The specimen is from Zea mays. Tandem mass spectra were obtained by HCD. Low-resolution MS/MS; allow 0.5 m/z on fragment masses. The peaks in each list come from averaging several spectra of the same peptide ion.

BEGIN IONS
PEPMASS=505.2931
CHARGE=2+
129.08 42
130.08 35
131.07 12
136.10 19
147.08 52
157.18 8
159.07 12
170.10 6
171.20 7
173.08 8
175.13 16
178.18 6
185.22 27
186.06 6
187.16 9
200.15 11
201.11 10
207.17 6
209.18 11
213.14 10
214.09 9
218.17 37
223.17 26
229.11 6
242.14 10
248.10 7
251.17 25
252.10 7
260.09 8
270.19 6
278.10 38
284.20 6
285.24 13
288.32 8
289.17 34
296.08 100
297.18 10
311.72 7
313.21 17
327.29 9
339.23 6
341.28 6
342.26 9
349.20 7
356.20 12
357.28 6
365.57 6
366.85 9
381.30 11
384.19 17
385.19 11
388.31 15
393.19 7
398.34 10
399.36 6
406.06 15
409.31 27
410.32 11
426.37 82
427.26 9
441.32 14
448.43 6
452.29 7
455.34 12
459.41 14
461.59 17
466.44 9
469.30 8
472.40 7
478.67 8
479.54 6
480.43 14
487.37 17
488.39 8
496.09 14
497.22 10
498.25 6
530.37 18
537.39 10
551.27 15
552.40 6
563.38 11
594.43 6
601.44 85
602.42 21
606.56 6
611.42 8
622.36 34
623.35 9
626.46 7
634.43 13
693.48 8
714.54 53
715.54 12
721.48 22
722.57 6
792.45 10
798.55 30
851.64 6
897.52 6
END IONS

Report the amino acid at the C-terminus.
Lysine, written K.

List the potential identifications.
SAHIAAAVAAK [firm, 99%]

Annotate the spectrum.
y_1-18 at 129.08; y_1 at 147.08; b_2 at 159.07; y_2-18 at 200.15; y_2 at 218.17; b_3-18 at 278.10; y_3 at 289.17; b_3 at 296.08; a_4 at 381.30; y_4 at 388.31; b_4 at 409.31; b_4 iso1 at 410.32; y_9^2+ at 426.37; a_5 at 452.29; y_5 at 459.41; b_5 at 480.43; y_6 at 530.37; b_6 at 551.27; b_6 iso1 at 552.40; y_7 at 601.44; y_7 iso1 at 602.42; b_7 at 622.36; b_7 iso1 at 623.35; a_8 at 693.48; y_8 at 714.54; y_8 iso1 at 715.54; b_8 at 721.48; b_8 iso1 at 722.57; b_9 at 792.45; y_9 at 851.64